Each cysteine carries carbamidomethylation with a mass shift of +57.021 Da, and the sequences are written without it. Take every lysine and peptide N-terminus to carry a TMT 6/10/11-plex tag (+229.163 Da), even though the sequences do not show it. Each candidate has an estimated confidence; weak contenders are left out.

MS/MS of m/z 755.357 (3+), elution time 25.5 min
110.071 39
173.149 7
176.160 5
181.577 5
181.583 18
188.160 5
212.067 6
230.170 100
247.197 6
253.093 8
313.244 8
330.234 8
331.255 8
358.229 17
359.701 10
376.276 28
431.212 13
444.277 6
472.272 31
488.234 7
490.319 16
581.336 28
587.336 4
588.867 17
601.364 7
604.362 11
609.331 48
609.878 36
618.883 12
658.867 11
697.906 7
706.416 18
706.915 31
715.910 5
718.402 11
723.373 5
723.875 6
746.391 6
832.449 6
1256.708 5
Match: QNHHDNNNNDNNNNK [99%]
Formula: C83[13C]8H140N32[15N]2O34 | Calculated monoisotopic mass: 2263.0480 Da | Backbone bonds with an ion: 11 of 14 | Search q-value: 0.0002 | Taxon: Plasmodium falciparum | Stretches of unproven order: N7-D10
Peak assignments: 376.276 = y1, 490.319 = y2, 604.362 = y3, 718.402 = y4, 832.449 = y5, 358.229 = b1, 472.272 = b2, 609.331 = b3, 746.391 = b4, 431.212 = b5^2, 488.234 = b6^2, 587.336 = y3-NH3, 330.234 = a1, 444.277 = a2, 581.336 = a3, 253.093 = int(HD), 110.071 = imm(H), 230.170 = intact tag

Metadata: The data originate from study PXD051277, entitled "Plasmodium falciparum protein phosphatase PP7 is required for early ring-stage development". organism=Plasmodium falciparum 3D7. The sample: strain: 3D7 DiCre PP7-HA:loxP; material: schizonts (saponin-lysed parasite pellet); medium: RPMI 1640 with Albumax II in human erythrocytes; extract: SMOAC phosphopeptide enrichment, basic reversed-phase fractionation; tmt channels: vehicle (DMSO) vs rapamycin-induced PP7 disruption, 5 each; fraction: fraction 4. Digestion of the proteins employed trypsin. Instrument: Orbitrap Eclipse (fragmentation by HCD).